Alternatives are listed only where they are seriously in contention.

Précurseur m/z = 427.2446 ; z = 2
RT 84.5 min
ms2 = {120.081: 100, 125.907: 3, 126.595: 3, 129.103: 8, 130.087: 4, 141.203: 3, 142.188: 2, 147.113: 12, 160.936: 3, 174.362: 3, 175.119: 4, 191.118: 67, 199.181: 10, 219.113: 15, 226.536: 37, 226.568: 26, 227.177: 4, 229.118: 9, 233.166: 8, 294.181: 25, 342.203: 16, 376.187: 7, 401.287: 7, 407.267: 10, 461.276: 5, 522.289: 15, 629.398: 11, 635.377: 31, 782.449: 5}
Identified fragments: 147.113 is y1 +K, 294.181 is y2 +F, 407.267 is y3 +L, 522.289 is y4 +D, 635.377 is y5 +L, 782.449 is y6 +F, 219.113 is b2 +AF, 129.103 is y1-H2O, 130.087 is y1-NH3, 191.118 is a2, 229.118 is internal LD, 342.203 is internal LDL, 376.187 is internal FLD, 120.081 is imm. F
What it could be: {"AFLDLFK": "very strong, 99%"}
Molecular formula: C43H64N8O10
Monoisotopic mass: 852.4745 Da
Precursor mass error: +0.1 ppm
Bond coverage: 6 of 6
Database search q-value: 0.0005
Order not fixed by the main ion series: none

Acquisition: The sample comes from Fomitopsis pinicola. Proteolysis was carried out with trypsin. Spectra were acquired on Orbitrap Exploris 480.